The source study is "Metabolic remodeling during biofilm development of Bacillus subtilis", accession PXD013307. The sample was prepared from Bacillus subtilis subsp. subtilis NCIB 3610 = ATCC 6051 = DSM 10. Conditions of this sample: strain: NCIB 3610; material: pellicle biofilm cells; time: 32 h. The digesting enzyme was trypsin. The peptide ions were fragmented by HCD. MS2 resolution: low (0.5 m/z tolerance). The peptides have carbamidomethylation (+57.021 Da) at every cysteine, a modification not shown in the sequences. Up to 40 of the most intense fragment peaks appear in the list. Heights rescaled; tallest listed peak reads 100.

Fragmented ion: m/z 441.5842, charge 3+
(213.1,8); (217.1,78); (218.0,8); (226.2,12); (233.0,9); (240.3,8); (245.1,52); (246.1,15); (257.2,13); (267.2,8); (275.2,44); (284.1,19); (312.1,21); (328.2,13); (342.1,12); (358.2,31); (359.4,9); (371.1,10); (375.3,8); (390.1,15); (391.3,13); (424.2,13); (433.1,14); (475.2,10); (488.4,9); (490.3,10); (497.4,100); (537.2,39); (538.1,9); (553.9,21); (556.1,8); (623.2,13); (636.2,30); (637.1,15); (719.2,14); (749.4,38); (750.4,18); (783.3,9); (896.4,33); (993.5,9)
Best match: DTIPFLVFDKK
Chance of being right: 99%
Theoretical neutral mass: 1321.7282 Da
Bonds covered: 8 of 10
Marked peaks: 217.1: b2, 257.2: y2-18, 275.2: y2, 312.1: b3-18, 375.3: y6^2, 390.1: y3, 497.4: y8^2, 537.2: y4, 538.1: y4 isotope, 553.9: y9^2, 556.1: b5-18, 636.2: y5, 637.1: y5 isotope, 749.4: y6, 750.4: y6 isotope, 896.4: y7, 993.5: y8